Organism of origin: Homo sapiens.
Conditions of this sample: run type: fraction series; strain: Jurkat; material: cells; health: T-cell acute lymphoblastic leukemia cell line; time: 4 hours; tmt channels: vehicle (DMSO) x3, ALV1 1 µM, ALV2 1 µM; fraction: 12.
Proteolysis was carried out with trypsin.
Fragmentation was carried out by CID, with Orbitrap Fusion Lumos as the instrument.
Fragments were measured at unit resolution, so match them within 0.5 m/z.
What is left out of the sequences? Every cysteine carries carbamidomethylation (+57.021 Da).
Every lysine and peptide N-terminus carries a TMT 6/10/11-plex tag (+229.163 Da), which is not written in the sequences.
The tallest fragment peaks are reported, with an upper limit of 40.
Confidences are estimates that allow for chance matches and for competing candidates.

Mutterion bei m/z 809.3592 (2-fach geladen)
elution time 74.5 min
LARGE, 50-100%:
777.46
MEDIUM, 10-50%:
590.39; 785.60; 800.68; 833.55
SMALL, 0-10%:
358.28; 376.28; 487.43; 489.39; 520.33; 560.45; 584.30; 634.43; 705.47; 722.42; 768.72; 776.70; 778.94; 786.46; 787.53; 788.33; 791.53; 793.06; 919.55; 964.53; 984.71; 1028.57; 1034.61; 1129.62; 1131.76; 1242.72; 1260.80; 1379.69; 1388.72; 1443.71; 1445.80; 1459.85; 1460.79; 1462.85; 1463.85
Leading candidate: MNDSLEDM(ox)FDR (confidence 90%)
Elemental formula: C63[13C]4H105N16[15N]O25S2
Matched intensity: 16%
Protein match: DNA endonuclease RBBP8 (RBBP8, Q99708)
Position in protein: 720-730
Observed mass: 1616.704 Da
Stretches of unproven order: M1-D3, S4-E6, M8-D10
Explained peaks: 800.68: prec-18^2+, 590.39: b3, 1034.61: b7, 1028.57: y8, 584.30: y4, 1443.71: b10, 919.55: b6